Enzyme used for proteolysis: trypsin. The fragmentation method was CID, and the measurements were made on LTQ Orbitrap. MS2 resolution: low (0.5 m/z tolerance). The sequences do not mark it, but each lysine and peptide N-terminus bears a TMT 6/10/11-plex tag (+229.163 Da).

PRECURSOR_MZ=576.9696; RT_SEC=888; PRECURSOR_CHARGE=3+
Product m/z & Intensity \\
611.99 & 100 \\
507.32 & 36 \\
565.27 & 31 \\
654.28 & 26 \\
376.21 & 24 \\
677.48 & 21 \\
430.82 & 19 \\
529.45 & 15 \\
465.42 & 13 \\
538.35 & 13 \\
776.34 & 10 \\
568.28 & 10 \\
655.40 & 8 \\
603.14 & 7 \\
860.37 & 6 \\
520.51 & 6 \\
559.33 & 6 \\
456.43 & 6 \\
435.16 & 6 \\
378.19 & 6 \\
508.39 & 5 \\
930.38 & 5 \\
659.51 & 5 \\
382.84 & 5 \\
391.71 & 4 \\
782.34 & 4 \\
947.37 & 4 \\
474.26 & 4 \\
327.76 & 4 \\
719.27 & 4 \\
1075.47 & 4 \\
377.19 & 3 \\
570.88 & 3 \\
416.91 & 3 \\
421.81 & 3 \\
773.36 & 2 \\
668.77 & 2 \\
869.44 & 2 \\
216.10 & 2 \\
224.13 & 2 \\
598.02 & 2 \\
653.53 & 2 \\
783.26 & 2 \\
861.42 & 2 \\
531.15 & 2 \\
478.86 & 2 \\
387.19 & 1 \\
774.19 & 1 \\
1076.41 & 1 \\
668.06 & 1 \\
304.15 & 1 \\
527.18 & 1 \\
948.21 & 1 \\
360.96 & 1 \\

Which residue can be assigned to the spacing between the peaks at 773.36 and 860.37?
The residue mass of serine (S) is 87.03, which matches the gap of 87.01.

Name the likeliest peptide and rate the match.
EATQNSSQFMK, firm, 99%

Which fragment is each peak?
{"b9²⁺": 611.99, "y2": 507.32, "y3": 654.28, "y1": 376.21, "b10²⁺": 677.48, "b6²⁺": 430.82, "b8-H2O²⁺": 529.45, "b7-H2O²⁺": 465.42, "b8²⁺": 538.35, "y3 iso1": 655.40, "b6": 860.37, "y5²⁺": 435.16, "b5-H2O²⁺": 378.19, "y2 iso1": 508.39, "b7-NH3": 930.38, "y4²⁺": 391.71, "y4": 782.34, "b7": 947.37, "b7²⁺": 474.26, "y3²⁺": 327.76, "b8": 1075.47, "y1 iso1": 377.19, "b6-H2O²⁺": 421.81, "b5": 773.36, "y5": 869.44, "y4 iso1": 783.26, "b6 iso1": 861.42, "b5 iso1": 774.19, "b8 iso1": 1076.41, "b7 iso1": 948.21}

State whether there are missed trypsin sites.
None were missed.

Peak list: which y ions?
y1, y2, y3, y4 and y5.